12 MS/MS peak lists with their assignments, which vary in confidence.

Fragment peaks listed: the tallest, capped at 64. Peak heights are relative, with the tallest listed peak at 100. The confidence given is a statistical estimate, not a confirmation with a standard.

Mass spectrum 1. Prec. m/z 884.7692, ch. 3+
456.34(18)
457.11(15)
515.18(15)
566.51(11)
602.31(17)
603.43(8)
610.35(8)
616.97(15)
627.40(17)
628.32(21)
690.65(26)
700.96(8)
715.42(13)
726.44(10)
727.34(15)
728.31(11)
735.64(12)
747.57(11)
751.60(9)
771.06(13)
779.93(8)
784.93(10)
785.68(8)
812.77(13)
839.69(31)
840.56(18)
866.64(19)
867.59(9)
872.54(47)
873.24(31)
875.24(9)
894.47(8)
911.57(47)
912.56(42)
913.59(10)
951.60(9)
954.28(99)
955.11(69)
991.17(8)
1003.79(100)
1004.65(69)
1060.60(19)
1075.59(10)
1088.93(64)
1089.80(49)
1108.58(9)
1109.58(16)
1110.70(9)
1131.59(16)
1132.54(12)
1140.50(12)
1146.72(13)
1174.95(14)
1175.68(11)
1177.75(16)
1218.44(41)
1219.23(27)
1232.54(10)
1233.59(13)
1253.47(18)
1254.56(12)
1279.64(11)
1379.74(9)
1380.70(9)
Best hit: QSSGDGLVNDGQIFTGYPVIGFNHK as its M+2 isotope
Posterior probability: 85%
Other possibilities: QSSGDGLVNDGQIFTGYPVIGFN(+0.98)HK as its M+1 isotope (confidence 5%)
A deamidated peptide is hard to tell from a heavier isotope of the unmodified one.
Modifications: none | Bonds covered: 11 of 24 | Protein's organism: Ceratopteris richardii | Precursor neutral mass: 2651.286 Da (M+2 peak)
Assignments (top candidate): 456.34: y8^2+, 515.18: b6-NH3, 566.51: y10^2+, 602.31: y5, 603.43: y5 iso1, 616.97: y11^2+, 627.40: b13-H2O^2+ or b7-H2O, 690.65: y12^2+, 715.42: y6, 726.44: b8-H2O or y20^3+, 727.34: b8-NH3, 751.60: b15-H2O^2+, 779.93: b16-H2O^2+, 839.69: y15^2+, 894.47: y8-NH3, 911.57: y8, 954.28: y17^2+, 1003.79: y18^2+, 1088.93: y20^2+, 1131.59: y10, 1132.54: y10 iso1, 1140.50: b12-H2O, 1174.95: y22^2+ or b23-H2O^2+, 1218.44: y23^2+, 1232.54: y11, 1379.74: y12, 1380.70: y12 iso1

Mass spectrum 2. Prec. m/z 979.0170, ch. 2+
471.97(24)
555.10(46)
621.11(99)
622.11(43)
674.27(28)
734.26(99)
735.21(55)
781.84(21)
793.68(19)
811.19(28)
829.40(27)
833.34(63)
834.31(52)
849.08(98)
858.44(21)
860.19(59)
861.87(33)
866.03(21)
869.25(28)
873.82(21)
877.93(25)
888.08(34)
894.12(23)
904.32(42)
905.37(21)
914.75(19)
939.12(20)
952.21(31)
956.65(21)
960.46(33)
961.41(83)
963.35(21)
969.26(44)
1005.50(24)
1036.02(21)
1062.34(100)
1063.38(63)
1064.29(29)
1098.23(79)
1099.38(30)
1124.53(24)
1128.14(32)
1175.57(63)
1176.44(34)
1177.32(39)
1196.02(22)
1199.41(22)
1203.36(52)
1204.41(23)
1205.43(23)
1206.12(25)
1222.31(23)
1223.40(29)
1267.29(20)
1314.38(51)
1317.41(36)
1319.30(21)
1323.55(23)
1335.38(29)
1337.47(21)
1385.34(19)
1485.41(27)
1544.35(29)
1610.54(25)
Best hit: FPTGGSSFLGTAVLPTTFR as its M+1 isotope
Posterior probability: 99%
Modifications: none | Bonds covered: 7 of 18 | Protein's organism: Ceratopteris richardii | Precursor neutral mass: 1956.019 Da (M+1 peak)
Assignments: 621.11: y5, 622.11: y5 iso1, 734.26: y6, 735.21: y6 iso1, 833.34: y7, 904.32: y8, 905.37: y8 iso1, 969.26: p-H2O^2+, 1005.50: y9, 1062.34: y10, 1063.38: y10 iso1, 1175.57: y11, 1176.44: y11 iso1, 1222.31: b13

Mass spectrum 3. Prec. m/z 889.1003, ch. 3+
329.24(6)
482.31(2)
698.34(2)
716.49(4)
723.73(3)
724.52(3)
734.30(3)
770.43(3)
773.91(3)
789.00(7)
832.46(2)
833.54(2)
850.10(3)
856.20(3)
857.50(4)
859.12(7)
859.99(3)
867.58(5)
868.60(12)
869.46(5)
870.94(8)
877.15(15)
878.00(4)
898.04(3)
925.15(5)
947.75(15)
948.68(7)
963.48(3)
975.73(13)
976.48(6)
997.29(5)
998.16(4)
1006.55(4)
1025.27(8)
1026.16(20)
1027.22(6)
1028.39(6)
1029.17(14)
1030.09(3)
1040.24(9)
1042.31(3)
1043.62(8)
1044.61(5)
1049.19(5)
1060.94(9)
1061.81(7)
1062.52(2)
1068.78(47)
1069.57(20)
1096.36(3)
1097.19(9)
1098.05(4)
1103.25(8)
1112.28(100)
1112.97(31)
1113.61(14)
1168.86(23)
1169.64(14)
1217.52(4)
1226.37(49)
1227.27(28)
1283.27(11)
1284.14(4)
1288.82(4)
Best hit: VNDLSGETIAYFYLDPYSRPSEK as its M+1 isotope
Posterior probability: 99%
Modifications: none | Bonds covered: 10 of 22 | Protein's organism: Ceratopteris richardii | Precursor neutral mass: 2664.279 Da (M+1 peak)
Assignments: 329.24: b3, 698.34: b7-NH3, 868.60: y14^2+, 925.15: y15^2+, 963.48: y8, 975.73: y16^2+, 1040.24: y17^2+, 1068.78: y18^2+, 1112.28: y19^2+, 1168.86: y20^2+, 1226.37: y21^2+, 1283.27: y22^2+

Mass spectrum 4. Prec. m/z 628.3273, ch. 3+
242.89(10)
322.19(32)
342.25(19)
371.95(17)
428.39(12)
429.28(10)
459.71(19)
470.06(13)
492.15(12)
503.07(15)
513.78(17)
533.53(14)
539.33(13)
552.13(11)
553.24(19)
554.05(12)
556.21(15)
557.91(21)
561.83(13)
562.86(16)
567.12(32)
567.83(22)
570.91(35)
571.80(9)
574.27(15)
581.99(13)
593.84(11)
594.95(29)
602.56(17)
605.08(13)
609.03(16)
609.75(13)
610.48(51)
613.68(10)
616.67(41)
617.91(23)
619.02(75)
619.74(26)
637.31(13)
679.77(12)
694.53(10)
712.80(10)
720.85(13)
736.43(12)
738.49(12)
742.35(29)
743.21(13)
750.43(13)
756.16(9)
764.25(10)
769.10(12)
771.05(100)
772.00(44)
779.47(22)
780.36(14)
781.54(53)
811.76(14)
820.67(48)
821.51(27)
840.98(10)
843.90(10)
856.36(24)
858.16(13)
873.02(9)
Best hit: NGAVADKLEGANPADLAQK as its M+1 isotope
Posterior probability: 98%
Modifications: none | Bonds covered: 7 of 18 | Protein's organism: Ceratopteris richardii | Precursor neutral mass: 1881.960 Da (M+1 peak)
Assignments: 342.25: b4, 513.78: b11^2+, 570.91: b12^2+, 574.27: y5, 610.48: b13-H2O^2+, 619.02: b13^2+, 742.35: y7, 743.21: y7 iso1, 769.10: b16^2+, 771.05: y15^2+, 820.67: y16^2+, 856.36: y8

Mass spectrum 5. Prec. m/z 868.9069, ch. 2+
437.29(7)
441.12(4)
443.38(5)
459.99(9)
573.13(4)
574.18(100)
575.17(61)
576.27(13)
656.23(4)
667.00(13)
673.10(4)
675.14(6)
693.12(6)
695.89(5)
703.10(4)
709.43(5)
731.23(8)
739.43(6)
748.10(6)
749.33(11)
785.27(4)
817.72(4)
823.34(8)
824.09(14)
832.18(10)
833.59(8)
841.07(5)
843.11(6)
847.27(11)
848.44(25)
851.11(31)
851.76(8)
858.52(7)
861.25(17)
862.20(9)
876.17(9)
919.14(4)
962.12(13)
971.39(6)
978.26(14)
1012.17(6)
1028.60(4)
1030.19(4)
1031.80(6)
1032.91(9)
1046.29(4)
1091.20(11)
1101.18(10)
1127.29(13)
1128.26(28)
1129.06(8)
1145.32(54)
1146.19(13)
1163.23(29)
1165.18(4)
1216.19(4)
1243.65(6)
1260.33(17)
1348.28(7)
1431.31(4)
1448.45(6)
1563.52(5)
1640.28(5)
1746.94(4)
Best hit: NSSTSN(+0.98)GVQSTVPSTNR
Posterior probability: 70%
Precursor neutral mass: 1735.799 Da
Assignments: 459.99: b5-NH3 or y4-NH3, 573.13: y11^2+, 574.18: y5, 656.23: y6-NH3, 673.10: y6, 731.23: b8-NH3, 748.10: b8, 843.11: y8-H2O, 861.25: y8, 862.20: y8 iso1, 876.17: b9, 971.39: y9-H2O, 1046.29: b11-H2O, 1127.29: y11-H2O, 1128.26: y11-NH3, 1145.32: y11, 1146.19: y11 iso1, 1163.23: b12, 1260.33: y12 or b13

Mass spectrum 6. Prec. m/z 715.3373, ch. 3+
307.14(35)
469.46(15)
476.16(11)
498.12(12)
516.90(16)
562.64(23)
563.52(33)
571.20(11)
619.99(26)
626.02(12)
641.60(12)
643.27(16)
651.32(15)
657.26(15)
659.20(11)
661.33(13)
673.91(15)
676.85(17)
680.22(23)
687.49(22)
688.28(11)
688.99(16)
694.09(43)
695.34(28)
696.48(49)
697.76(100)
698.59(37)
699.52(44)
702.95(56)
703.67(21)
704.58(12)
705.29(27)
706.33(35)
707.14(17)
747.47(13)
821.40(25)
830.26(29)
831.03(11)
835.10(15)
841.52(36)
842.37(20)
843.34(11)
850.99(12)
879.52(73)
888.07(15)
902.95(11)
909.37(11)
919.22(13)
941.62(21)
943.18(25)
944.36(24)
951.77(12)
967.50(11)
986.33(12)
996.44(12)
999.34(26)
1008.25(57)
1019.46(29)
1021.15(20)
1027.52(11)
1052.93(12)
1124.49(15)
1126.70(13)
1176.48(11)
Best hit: KEGAVFDGTNPSVGGDHYHR as its M+1 isotope
Posterior probability: 99%
Modifications: none | Bonds covered: 10 of 19 | Protein's organism: Ceratopteris richardii | Precursor neutral mass: 2142.990 Da (M+1 peak)
Assignments: 562.64: y10^2+, 619.99: y11^2+, 680.22: b14^2+, 747.47: b7, 830.26: y15^2+, 835.10: b17^2+, 841.52: y7, 842.37: y7 iso1, 879.52: y16^2+, 1008.25: y19^2+, 1019.46: b10, 1027.52: y9, 1124.49: y10

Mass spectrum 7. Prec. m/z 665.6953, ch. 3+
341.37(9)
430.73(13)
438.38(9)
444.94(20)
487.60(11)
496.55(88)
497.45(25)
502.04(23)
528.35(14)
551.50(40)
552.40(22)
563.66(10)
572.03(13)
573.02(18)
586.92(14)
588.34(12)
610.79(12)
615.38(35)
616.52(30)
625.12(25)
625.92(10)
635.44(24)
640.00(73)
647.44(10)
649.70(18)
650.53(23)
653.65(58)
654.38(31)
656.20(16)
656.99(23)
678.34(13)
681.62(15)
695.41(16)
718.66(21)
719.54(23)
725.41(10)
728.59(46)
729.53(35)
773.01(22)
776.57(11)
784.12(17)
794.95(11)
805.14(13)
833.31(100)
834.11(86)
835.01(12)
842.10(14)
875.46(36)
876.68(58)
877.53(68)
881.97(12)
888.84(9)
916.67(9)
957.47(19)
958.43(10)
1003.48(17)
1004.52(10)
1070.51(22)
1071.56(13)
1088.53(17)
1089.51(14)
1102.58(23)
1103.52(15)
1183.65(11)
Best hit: QLSVMHPINVFLSPHFK as its M+1 isotope
Posterior probability: 99%
Modifications: none | Bonds covered: 8 of 16 | Protein's organism: Ceratopteris richardii | Precursor neutral mass: 1994.064 Da (M+1 peak)
Assignments: 438.38: y7^2+, 444.94: b8-H2O^2+, 528.35: y4, 551.50: b10-H2O^2+, 615.38: y5, 678.34: b6-H2O, 718.66: y12^2+, 728.59: y6, 784.12: y13^2+, 833.31: y14^2+, 842.10: b15-H2O^2+, 875.46: y7, 1088.53: y9, 1089.51: y9 iso1

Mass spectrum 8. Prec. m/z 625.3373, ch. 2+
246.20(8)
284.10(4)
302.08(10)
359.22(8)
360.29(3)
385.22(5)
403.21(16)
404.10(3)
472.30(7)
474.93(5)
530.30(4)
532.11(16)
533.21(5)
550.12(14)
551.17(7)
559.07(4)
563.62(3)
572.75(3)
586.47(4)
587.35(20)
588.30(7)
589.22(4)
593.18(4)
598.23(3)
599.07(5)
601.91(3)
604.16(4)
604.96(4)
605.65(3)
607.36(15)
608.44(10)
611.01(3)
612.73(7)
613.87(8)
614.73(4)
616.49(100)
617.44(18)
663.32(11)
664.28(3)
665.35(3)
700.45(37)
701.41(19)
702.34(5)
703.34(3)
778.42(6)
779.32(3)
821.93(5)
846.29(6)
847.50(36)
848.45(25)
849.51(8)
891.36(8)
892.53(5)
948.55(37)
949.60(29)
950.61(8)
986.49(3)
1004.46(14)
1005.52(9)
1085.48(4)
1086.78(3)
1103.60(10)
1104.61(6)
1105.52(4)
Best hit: N(+0.98)GETFLDLIVK
Posterior probability: 98%
Modifications: deamidation on N1 | Precursor mass error: -0.1 ppm | Bonds covered: 8 of 10 | Protein's organism: Ceratopteris richardii | Precursor neutral mass: 1248.660 Da
Assignments: 246.20: y2, 284.10: b3-H2O, 302.08: b3, 359.22: y3, 385.22: b4-H2O, 403.21: b4, 404.10: b4 iso1, 472.30: y4, 532.11: b5-H2O, 550.12: b5, 551.17: b5 iso1, 587.35: y5, 588.30: y5 iso1, 616.49: p-H2O^2+, 663.32: b6, 664.28: b6 iso1, 700.45: y6, 701.41: y6 iso1, 778.42: b7, 779.32: b7 iso1, 847.50: y7, 891.36: b8, 892.53: b8 iso1, 948.55: y8, 986.49: b9-H2O, 1004.46: b9, 1005.52: b9 iso1, 1085.48: b10-H2O, 1103.60: b10, 1104.61: b10 iso1

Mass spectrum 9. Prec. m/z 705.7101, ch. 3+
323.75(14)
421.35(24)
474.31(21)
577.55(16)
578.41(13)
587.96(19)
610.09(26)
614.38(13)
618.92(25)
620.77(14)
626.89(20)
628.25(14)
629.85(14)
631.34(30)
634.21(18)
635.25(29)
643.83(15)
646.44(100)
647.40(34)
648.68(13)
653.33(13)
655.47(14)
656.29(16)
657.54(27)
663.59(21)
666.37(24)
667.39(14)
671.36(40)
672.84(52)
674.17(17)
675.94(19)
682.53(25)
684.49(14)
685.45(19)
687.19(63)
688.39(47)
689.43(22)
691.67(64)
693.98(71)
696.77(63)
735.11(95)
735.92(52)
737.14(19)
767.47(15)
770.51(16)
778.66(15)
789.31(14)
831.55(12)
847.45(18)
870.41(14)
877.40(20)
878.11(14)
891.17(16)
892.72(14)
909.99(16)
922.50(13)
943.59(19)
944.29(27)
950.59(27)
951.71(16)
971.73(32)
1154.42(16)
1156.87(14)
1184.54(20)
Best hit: ITVIEDVVDGLENAPGAFVR as its M+1 isotope
Posterior probability: 90%
Modifications: none | Bonds covered: 6 of 19 | Protein's organism: Ceratopteris richardii | Precursor neutral mass: 2114.108 Da (M+1 peak)
Assignments: 323.75: y6^2+, 421.35: y3, 474.31: y4-H2O, 646.44: y6, 647.40: y6 iso1, 653.33: b6-H2O, 671.36: b6, 672.84: y13^2+, 735.11: b14^2+, 770.51: b7, 831.55: y8, 847.45: b17^2+, 950.59: y18^2+

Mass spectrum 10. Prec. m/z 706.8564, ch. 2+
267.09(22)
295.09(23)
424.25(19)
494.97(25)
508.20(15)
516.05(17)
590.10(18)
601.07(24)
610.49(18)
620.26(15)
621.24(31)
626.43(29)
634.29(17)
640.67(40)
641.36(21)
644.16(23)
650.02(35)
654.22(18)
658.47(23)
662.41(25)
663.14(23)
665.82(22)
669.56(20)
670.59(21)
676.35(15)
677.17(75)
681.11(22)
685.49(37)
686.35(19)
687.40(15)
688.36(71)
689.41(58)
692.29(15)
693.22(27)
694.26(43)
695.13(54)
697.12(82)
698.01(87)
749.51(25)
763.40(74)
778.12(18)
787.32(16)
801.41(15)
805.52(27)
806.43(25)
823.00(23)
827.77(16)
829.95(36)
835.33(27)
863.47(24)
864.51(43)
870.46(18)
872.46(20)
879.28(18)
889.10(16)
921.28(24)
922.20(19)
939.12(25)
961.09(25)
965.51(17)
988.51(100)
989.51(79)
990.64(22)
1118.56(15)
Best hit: not identified
Precursor neutral mass: 1411.698 Da

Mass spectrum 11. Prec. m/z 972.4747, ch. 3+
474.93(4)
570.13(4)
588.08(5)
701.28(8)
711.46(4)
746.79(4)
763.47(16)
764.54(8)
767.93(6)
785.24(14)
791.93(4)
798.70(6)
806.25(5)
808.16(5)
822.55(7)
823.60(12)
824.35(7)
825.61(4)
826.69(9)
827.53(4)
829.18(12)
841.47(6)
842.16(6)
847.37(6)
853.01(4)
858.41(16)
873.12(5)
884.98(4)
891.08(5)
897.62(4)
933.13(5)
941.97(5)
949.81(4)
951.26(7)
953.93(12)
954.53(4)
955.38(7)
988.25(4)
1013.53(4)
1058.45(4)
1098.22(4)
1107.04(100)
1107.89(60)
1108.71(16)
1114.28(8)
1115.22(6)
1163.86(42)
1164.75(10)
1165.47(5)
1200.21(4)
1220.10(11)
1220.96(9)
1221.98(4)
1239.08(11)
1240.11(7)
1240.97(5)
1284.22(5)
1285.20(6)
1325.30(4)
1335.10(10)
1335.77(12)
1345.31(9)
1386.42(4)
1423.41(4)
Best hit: IMTEILPAAEFYPAEEYHQQYLEK as its M+2 isotope
Posterior probability: 90%
Modifications: none | Bonds covered: 6 of 23 | Protein's organism: Ceratopteris richardii | Precursor neutral mass: 2914.402 Da (M+2 peak)
Assignments: 701.28: b6, 767.93: y12^2+, 1058.45: y17^2+, 1107.04: y18^2+, 1163.86: y19^2+, 1220.10: y20^2+, 1335.10: y22^2+

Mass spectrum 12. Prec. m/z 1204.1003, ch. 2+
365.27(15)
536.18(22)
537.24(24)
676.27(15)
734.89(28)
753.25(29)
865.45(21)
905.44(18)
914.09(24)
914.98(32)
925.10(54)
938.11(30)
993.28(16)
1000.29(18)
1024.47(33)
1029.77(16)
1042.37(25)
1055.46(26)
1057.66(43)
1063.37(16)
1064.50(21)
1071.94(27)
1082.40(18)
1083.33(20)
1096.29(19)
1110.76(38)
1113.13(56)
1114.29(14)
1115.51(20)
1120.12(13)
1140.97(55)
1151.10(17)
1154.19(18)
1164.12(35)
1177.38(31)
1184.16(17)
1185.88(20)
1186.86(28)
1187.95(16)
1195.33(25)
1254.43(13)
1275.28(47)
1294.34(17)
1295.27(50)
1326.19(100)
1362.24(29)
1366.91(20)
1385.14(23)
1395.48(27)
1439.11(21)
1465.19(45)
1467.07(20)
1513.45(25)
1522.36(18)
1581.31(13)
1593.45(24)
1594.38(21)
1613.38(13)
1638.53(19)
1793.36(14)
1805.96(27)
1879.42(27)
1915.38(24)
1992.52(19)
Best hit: unidentified
Precursor neutral mass: 2406.186 Da

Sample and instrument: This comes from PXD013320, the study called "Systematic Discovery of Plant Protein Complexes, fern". The sample was taken from Ceratopteris richardii. Protein digestion was performed with trypsin. Measurements were performed with Orbitrap Fusion as the instrument. Fragment tolerance: 0.5 m/z.